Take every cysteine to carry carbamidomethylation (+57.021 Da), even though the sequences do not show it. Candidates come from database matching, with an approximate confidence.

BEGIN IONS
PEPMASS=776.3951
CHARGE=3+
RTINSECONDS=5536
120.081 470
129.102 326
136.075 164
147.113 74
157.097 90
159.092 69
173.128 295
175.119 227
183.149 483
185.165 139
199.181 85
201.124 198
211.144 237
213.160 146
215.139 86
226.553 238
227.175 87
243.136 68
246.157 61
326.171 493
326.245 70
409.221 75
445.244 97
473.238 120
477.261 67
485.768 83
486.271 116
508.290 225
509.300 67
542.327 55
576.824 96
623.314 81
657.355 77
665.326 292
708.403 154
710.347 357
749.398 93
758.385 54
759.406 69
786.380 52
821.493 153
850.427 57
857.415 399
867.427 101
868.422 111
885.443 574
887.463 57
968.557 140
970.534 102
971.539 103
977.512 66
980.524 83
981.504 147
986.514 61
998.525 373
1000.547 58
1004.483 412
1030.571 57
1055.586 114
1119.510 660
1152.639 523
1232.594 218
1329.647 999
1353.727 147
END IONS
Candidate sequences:
1. VGSGKLDGNGIPLDFFSDVYAR, probability 0.99
PTMs: none; Molecular formula: C105H159N27O33; Calculated mass: 2326.1594 Da; Explained intensity: 67%; Cleavage: one end was not made by the enzyme
Assigned peaks:
m/z 120.081: F immonium
m/z 129.102: a2
m/z 136.075: Y immonium
m/z 157.097: b2
m/z 175.119: y1
m/z 183.149: internal IP-CO
m/z 211.144: internal IP
m/z 246.157: y2
m/z 326.171: internal PLD
m/z 409.221: y3
m/z 473.238: internal PLDF
m/z 508.290: y4
m/z 542.327: b6
m/z 623.314: y5
m/z 657.355: b7
m/z 665.326: y11++
m/z 710.347: y6
m/z 857.415: y7
m/z 867.427: b10-H2O
m/z 868.422: b10-NH3
m/z 885.443: b10
m/z 970.534: a11
m/z 971.539: a11 iso1
m/z 980.524: b11-H2O
m/z 981.504: b11-NH3
m/z 998.525: b11
m/z 1004.483: y8
m/z 1119.510: y9
m/z 1232.594: y10
m/z 1329.647: y11

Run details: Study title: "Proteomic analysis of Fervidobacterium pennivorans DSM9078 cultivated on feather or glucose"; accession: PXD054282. The biological source of the sample is Fervidobacterium pennivorans DSM 9078. Conditions of this sample: strain: DSM 9078; genome: CP003260. Peptides were generated by digestion with trypsin. The instrument was Orbitrap Exploris 480.